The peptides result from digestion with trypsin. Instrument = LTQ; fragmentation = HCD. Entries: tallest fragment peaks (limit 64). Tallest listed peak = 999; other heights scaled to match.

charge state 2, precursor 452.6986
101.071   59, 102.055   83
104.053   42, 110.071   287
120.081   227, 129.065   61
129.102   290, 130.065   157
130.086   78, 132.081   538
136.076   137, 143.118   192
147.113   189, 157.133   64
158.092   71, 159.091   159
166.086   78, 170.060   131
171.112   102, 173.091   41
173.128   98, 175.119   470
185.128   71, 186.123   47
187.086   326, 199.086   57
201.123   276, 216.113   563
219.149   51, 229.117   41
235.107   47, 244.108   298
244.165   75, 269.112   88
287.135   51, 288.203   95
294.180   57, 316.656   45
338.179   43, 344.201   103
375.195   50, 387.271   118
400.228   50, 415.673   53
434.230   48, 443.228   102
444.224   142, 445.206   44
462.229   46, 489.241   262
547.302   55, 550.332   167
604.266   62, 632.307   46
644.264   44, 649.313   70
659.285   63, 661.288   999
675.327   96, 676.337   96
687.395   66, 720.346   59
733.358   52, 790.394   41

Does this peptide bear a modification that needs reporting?
No.

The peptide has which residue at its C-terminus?
It is arginine (R).

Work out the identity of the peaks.
102.055 = imm E, 158.092 = y1-17, 159.091 = imm W, 175.119 = y1, 216.113 = a2, 244.108 = b2, 287.135 = y2-17, 375.195 = y3, 415.673 = y7-17^2+, 489.241 = y4, 604.266 = y5, 644.264 = y6-17, 661.288 = y6

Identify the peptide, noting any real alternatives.
GWGDNAER
Assignment confidence: very strong

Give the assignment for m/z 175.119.
That's y1 at m/z 175.119, in other words the last residue (R), charge 1+.

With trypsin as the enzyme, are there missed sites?
No missed cleavages.